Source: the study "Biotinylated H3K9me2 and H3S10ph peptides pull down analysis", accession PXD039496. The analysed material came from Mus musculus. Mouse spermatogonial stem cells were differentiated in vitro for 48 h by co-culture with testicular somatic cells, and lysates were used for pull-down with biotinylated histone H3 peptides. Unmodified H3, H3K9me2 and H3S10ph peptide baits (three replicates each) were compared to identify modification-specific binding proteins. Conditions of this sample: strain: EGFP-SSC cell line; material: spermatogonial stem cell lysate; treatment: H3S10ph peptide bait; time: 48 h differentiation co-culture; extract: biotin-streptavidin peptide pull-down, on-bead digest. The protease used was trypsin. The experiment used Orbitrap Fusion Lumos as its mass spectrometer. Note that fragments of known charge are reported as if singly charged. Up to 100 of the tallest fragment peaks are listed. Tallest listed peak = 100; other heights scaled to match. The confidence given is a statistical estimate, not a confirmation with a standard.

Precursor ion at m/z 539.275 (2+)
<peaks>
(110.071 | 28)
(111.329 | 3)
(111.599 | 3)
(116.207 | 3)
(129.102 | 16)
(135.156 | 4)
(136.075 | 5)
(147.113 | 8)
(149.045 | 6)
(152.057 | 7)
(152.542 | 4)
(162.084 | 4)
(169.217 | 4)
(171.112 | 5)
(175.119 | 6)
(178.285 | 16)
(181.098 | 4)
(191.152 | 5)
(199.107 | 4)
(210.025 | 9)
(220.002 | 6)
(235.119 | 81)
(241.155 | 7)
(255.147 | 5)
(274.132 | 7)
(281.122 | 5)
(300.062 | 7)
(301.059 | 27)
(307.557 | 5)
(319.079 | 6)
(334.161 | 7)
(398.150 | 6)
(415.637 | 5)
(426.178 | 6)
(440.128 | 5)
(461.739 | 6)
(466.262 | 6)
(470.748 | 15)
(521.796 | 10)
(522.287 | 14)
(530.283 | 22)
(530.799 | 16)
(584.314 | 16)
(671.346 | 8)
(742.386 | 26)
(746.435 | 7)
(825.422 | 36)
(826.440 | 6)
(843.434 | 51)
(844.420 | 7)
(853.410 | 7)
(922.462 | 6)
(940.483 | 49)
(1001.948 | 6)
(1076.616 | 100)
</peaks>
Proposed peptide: HPTASPASGPR 0.99
Mods: none
Calculated mass: 1076.5363 Da
Backbone bonds with an ion: 6 of 10
Precursor neutral mass: 1076.535 Da
Order not fixed by the main ion series: P6-P10
Fragment matches: y1 at 175.119 | y6 at 584.314 | y7 at 671.346 | y8 at 742.386 | y9 at 843.434 | y10 at 940.483 | y10^2 at 470.748 | b2 at 235.119 | y2-NH3 at 255.147 | y9-H2O at 825.422 | y10-H2O^2 at 461.739 | int(PT-CO) at 171.112 | int(PT-H2O) at 181.098 | int(PT) at 199.107 | H immonium at 110.071